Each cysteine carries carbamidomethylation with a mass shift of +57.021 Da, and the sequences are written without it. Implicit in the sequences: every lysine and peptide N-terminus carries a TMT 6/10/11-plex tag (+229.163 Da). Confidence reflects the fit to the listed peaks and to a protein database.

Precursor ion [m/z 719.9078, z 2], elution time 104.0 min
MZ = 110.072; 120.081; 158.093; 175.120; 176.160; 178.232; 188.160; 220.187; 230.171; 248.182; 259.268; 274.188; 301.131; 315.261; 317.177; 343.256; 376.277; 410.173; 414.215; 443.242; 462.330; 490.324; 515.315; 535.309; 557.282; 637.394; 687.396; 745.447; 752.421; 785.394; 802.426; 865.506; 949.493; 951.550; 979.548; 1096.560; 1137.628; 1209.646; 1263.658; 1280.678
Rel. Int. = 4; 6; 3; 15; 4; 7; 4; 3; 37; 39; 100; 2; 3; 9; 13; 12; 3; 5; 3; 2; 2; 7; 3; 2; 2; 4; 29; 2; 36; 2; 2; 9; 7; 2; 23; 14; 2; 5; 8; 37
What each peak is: 175.120: y(1), 274.188: y(2), 687.396: y(5), 802.426: y(6), 949.493: y(7), 1096.560: y(8), 343.256: b(1), 490.324: b(2), 637.394: b(3), 752.421: b(4), 865.506: b(5), 979.548: b(6), 158.093: y(1)-NH3, 443.242: y(3)-NH3, 557.282: y(4)-NH3, 785.394: y(6)-NH3, 315.261: a(1), 462.330: a(2), 951.550: a(6), 410.173: int. FFD, 414.215: int. INW, 120.081: imm. F, 230.171: whole tag
Proposed sequence: LFFDINWVR
Certainty: 99%
Mods: only the fixed ones; Molecular formula: C68[13C]4H104N15[15N]O15; Monoisotopic mass: 1437.7972 Da; Share of listed intensity explained: 49%; Cleavages seen: 8 of 8; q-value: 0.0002; Organism: Bacillus subtilis; Residues whose order the peaks leave open: none

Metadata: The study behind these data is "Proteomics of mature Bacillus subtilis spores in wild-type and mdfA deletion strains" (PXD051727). The sample was sourced from Bacillus subtilis PY79. Sample conditions: strain: PY79; material: mature spores; extract: high pH reversed-phase peptide fraction; fraction: 8. Protein cleavage by trypsin. The instrument was Orbitrap Fusion.